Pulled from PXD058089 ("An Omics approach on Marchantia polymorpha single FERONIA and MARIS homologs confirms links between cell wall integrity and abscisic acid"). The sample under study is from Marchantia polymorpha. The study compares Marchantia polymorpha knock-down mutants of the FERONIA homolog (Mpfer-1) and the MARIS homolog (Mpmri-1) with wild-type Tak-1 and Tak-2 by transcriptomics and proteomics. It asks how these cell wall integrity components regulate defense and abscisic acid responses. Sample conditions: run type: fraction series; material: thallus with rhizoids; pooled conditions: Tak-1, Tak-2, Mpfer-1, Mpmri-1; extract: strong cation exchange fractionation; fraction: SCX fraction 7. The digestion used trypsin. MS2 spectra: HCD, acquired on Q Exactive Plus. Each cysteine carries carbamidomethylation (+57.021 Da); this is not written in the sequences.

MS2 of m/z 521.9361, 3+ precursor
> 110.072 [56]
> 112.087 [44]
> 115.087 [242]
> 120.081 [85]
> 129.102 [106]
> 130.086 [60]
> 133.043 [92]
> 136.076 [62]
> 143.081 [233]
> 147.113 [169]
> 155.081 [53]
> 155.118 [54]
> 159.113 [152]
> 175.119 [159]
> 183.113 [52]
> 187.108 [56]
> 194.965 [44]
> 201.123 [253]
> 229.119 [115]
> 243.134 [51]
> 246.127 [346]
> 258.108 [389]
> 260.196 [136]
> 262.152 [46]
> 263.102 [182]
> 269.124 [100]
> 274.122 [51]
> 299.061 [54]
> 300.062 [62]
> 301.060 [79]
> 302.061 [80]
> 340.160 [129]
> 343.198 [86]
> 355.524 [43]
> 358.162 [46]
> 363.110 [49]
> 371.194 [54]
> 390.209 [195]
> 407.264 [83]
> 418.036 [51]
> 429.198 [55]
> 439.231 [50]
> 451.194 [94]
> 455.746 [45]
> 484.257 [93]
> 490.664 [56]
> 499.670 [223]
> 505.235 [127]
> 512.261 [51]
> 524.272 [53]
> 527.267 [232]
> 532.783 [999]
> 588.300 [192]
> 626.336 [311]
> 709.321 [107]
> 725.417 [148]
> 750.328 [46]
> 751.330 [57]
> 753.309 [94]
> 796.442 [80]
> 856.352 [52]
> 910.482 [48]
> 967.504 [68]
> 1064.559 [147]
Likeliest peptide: AADLEPGNAVVHQSR [confident, 99%]
PTMs: none | Chemical formula: C65H106N22O23 | Theoretical neutral mass: 1562.7801 Da | Precursor error: +4.1 ppm | Bonds covered: 12 of 14 | Observed mass: 1562.786 Da | Residues the ladder does not order: A9-V10
Assigned peaks: 110.072 is immonium H, 112.087 is immonium R-17, 115.087 is a2, 143.081 is b2, 155.081 is internal-PG, 175.119 is y1, 201.123 is internal-DL-28, 229.119 is internal-DL, 243.134 is internal-LE, 258.108 is b3, 262.152 is y2, 269.124 is internal-PGN, 340.160 is internal-PGNA, 343.198 is a4, 358.162 is internal-DLE, 371.194 is b4, 390.209 is y3, 429.198 is internal-ADLE, 439.231 is internal-PGNAV, 455.746 is y8^2, 484.257 is y9^2, 524.272 is y10-17^2, 527.267 is y4, 532.783 is y10^2, 588.300 is y11-18^2, 626.336 is y5, 751.330 is b8-17, 796.442 is y7, 910.482 is y8, 967.504 is y9, 1064.559 is y10